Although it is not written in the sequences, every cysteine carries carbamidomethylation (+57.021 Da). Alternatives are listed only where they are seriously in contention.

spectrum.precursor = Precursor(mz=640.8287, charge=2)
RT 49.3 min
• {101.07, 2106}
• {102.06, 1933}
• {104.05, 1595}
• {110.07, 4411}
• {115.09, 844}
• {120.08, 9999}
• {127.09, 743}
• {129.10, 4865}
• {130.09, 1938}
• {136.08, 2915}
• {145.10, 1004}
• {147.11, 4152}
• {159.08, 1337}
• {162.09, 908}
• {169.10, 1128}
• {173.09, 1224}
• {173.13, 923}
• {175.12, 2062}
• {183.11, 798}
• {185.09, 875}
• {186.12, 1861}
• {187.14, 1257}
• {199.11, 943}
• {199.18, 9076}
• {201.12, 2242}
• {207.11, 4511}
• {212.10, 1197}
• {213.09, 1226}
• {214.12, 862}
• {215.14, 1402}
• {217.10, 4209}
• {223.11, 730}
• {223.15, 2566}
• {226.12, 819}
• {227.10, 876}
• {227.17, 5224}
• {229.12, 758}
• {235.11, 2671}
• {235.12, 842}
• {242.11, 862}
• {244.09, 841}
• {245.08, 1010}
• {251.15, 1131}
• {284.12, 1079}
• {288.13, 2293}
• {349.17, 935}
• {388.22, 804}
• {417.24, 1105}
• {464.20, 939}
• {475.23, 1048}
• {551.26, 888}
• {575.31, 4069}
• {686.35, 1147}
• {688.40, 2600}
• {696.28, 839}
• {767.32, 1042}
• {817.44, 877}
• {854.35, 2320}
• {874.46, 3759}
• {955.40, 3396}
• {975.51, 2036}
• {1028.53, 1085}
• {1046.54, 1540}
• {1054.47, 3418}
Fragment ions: y1 +K (147.11), y4 +GNV (417.24), y6 +GT (575.31), y7 +L (688.40), y8 +E (817.44), y9 +G (874.46), y10 +T (975.51), y11 +A (1046.54), b2 +FS (235.11), y1-H2O (129.10), y1-NH3 (130.09), y11-H2O (1028.53), b2-H2O (217.10), b3-H2O (288.13), a2 (207.11), E immonium (102.06), F immonium (120.08)
Candidates, best first:
- FSATGELGTGNVK, probability 99%
Modified residues: none | Molecular formula: C55H89N15O20 | Share of listed intensity explained: 41% | Bond coverage: 8 of 12 | Protein: DNA sliding clamp PCNA (PCNA, A0A0E3EKM2) | Species: Sparus aurata | Order not fixed by the main ion series: F1-S2, G8-T9, G10-V12

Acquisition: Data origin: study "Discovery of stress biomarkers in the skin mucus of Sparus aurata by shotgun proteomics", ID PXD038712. Sample species: Sparus aurata. Sample details: material: skin mucus; treatment: hypoxia. Enzyme: trypsin. Instrument | Q Exactive.